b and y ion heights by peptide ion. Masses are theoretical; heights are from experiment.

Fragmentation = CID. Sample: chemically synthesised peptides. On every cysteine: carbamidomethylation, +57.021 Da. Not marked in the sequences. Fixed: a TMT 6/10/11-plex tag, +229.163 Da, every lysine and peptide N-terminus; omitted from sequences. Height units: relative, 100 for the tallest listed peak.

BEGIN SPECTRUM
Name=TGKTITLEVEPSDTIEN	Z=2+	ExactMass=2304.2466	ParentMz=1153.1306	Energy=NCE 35
  651.905=26% (b8 2+)
  701.440=15% (b9 2+)
  745.497=4% (b3)
  765.961=71% (b10 2+)
  775.347=23% (y7)
  814.487=7% (b11 2+)
  846.545=6% (b4)
  858.003=5% (b12 2+)
  904.389=5% (y8)
  915.517=78% (b13 2+)
  959.629=18% (b5)
  966.041=32% (b14 2+)
  1003.458=2% (y9)
  1022.583=24% (b15 2+)
  1060.677=13% (b6)
  1087.104=48% (b16 2+)
  1173.761=16% (b7)
  1245.584=1% (y11)
  1302.803=31% (b8)
  1401.872=40% (b9)
  1530.914=100% (b10)
  1830.026=2% (b13)
END SPECTRUM

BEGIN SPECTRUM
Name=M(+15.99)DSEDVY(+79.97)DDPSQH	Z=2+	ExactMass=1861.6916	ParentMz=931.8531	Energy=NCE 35
  371.167=2% (y3)
  377.206=1% (b1)
  468.220=81% (y4)
  492.233=10% (b2)
  579.265=1% (b3)
  583.247=17% (y5)
  698.274=3% (y6)
  708.307=6% (b4)
  823.334=20% (b5)
  922.403=16% (b6)
  941.304=4% (y7)
  1040.372=14% (y8)
  1155.399=6% (y9)
  1165.432=4% (b7)
  1280.459=36% (b8)
  1371.474=12% (y11)
  1395.486=100% (b9)
  1486.501=2% (y12)
  1579.571=1% (b11)
  1707.629=10% (b12)
END SPECTRUM

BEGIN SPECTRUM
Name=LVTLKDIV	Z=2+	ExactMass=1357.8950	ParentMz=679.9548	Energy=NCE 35
  343.254=8% (b1)
  442.323=6% (b2)
  507.360=6% (b5 2+)
  543.370=3% (b3)
  564.873=100% (b6 2+)
  621.415=28% (b7 2+)
  656.454=4% (b4)
  703.455=4% (y4)
  816.539=4% (y5)
  917.587=12% (y6)
  1016.655=13% (y7)
END SPECTRUM

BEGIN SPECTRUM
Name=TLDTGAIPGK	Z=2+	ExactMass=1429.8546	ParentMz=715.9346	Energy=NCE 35
  331.218=5% (b1)
  376.276=20% (y1)
  433.297=3% (y2)
  444.302=7% (b2)
  530.350=100% (y3)
  559.329=56% (b3)
  643.434=14% (y4)
  660.377=8% (b4)
  771.493=9% (y6)
  788.435=35% (b6)
  872.540=42% (y7)
  901.519=71% (b7)
  987.567=7% (y8)
  1055.593=8% (b9)
  1100.651=7% (y9)
END SPECTRUM

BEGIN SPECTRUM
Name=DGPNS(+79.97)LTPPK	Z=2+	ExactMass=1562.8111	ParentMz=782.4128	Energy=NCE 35
  345.197=30% (b1)
  376.276=48% (y1)
  392.760=12% (y5 2+)
  402.219=5% (b2)
  473.328=15% (y2)
  499.271=1% (b3)
  533.281=2% (y7 2+)
  570.381=100% (y3)
  610.318=3% (y9 2+)
  613.314=8% (b4)
  671.429=26% (y4)
  893.397=11% (b6)
  951.511=3% (y6)
  994.444=13% (b7)
  1065.554=3% (y7)
  1091.497=5% (b8)
  1162.607=2% (y8)
  1188.550=10% (b9)
  1219.629=21% (y9)
END SPECTRUM

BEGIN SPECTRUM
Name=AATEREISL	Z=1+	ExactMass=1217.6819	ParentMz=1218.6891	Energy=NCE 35
  372.244=13% (b2)
  473.292=15% (b3)
  602.335=41% (b4)
  617.362=96% (y5)
  746.404=12% (y6)
  758.436=51% (b5)
  847.452=11% (y7)
  887.478=63% (b6)
  918.489=16% (y8)
  1000.562=35% (b7)
  1087.594=100% (b8)
END SPECTRUM

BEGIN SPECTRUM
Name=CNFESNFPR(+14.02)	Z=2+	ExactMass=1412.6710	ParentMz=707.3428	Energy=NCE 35
  286.187=10% (y2)
  382.190=3% (y6 2+)
  390.201=22% (b1)
  433.256=10% (y3)
  504.244=23% (b2)
  512.746=1% (y8 2+)
  547.299=7% (y4)
  634.331=80% (y5)
  651.312=29% (b3)
  763.373=22% (y6)
  780.355=90% (b4)
  867.387=17% (b5)
  910.442=25% (y7)
  981.430=79% (b6)
  1024.485=44% (y8)
  1128.498=100% (b7)
  1225.551=13% (b8)
END SPECTRUM

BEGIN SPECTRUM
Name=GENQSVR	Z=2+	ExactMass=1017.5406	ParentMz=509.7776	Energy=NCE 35
  175.119=53% (y1)
  245.143=1% (y4 2+)
  274.187=25% (y2)
  287.192=11% (b1)
  302.164=1% (y5 2+)
  361.219=9% (y3)
  416.234=58% (b2)
  489.278=31% (y4)
  530.277=26% (b3)
  603.321=72% (y5)
  658.336=54% (b4)
  732.363=12% (y6)
  745.368=100% (b5)
  844.436=91% (b6)
END SPECTRUM